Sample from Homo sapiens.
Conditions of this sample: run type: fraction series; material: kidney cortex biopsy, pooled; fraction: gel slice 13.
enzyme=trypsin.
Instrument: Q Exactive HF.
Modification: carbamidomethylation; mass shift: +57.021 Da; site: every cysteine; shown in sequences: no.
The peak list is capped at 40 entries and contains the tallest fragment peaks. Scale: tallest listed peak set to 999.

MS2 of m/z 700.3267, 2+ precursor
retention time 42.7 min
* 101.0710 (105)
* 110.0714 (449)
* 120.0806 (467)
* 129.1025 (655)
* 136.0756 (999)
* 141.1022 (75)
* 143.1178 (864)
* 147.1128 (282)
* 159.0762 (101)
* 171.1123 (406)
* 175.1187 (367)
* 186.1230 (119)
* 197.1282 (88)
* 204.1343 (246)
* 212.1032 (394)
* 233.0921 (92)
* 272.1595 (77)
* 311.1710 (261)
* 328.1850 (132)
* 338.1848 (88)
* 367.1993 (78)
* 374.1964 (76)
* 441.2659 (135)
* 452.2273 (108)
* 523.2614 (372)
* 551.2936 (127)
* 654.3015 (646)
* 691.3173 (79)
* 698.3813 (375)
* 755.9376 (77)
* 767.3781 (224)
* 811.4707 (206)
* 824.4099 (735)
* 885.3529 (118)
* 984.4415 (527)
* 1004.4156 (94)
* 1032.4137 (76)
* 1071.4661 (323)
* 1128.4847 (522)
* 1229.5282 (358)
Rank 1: GITGSCGLMANYR
Probability correct: 0.99
Modifications: only the fixed ones
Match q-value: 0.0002
Protein match: Malonyl-CoA decarboxylase, mitochondrial (MLYCD, O95822)
Residues: 443-455
Ion assignments: 136.0756 imm. Y | 143.1178 a2 | 159.0762 internal-TG | 171.1123 b2 | 175.1187 y1 | 272.1595 b3 | 311.1710 b4-18 | 338.1848 y2 | 452.2273 y3 | 523.2614 y4 | 654.3015 y5 | 691.3173 precursor-18^2 | 767.3781 y6 | 824.4099 y7 | 984.4415 y8 | 1071.4661 y9 | 1128.4847 y10 | 1229.5282 y11